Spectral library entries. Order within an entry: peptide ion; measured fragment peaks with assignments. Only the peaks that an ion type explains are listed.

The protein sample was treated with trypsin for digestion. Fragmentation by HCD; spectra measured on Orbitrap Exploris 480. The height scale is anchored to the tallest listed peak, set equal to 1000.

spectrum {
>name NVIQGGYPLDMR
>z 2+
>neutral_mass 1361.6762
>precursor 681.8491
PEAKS
101.072 = 23 <imm. Q>
136.077 = 30 <imm. Y>
175.121 = 38 <y1>
185.166 = 18 <internal VI-CO>
186.125 = 800 <a2>
213.161 = 15 <internal VI>
214.120 = 834 <b2>
214.158 = 16 <internal IQ-CO>
242.152 = 124 <internal IQ>
299.171 = 21 <internal IQG>
306.161 = 485 <y2>
309.194 = 24 <b3-H2O>
326.174 = 33 <internal PLD>
327.205 = 216 <b3>
356.197 = 14 <internal IQGG>
406.176 = 14 <internal QGGY>
421.193 = 38 <y3>
455.260 = 21 <b4>
509.746 = 118 <y9-H2O++>
512.289 = 16 <b5>
518.752 = 24 <y9++>
534.274 = 22 <y4>
566.775 = 14 <y10-NH3++>
575.291 = 25 <y10++>
614.297 = 45 <y5-NH3>
631.326 = 384 <y5>
732.372 = 14 <b7>
794.391 = 93 <y6>
851.414 = 163 <y7>
908.435 = 1000 <y8>
1018.481 = 63 <y9-H2O>
1019.467 = 232 <y9-NH3>
1036.494 = 685 <y9>
1132.551 = 13 <y10-NH3>
1149.578 = 417 <y10>
}
Chance of being right: 99%